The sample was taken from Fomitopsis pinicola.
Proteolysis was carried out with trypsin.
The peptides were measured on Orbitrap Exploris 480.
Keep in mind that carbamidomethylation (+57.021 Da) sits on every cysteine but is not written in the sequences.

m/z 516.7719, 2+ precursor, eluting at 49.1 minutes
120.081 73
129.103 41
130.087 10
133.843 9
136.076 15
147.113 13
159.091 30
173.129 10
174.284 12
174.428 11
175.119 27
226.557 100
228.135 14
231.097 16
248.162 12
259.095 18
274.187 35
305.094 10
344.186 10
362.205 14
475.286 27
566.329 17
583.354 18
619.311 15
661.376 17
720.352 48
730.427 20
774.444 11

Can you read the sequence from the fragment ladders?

The precursor ion (m/z 516.7719, charge 2+) has a neutral mass of 1031.529 Da.

Starting from water plus a proton (19.018), the y series reads from the C-terminus:
y1 147.113: +128.095 = K
y2 248.162: +101.049 = T
y3 362.205: +114.043 = N
y4 475.286: +113.081 = L/I
y5 661.376: +186.090 = W
y6 774.444: +113.068 = L/I
Intact peptide (MH+) less the final y ion: 258.09 = perhaps E + E

Together the steps give [258.09]LWLNTK, with each open stretch written as its mass. Read L as L or I.

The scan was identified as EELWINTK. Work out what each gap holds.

Gap 258.09 -> EE (258.085)
Peptide mass: 1031.529 Da (calculated).

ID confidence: secure, 99%
Fragment assignments: y1-H2O 129.10 | immonium W 159.09 | y4 475.29 | b2 259.10 | y5 661.38 | a2 231.10 | y3 362.21 | y1 147.11 | y2 248.16 | y6 774.44 | a3 344.19 | y1-NH3 130.09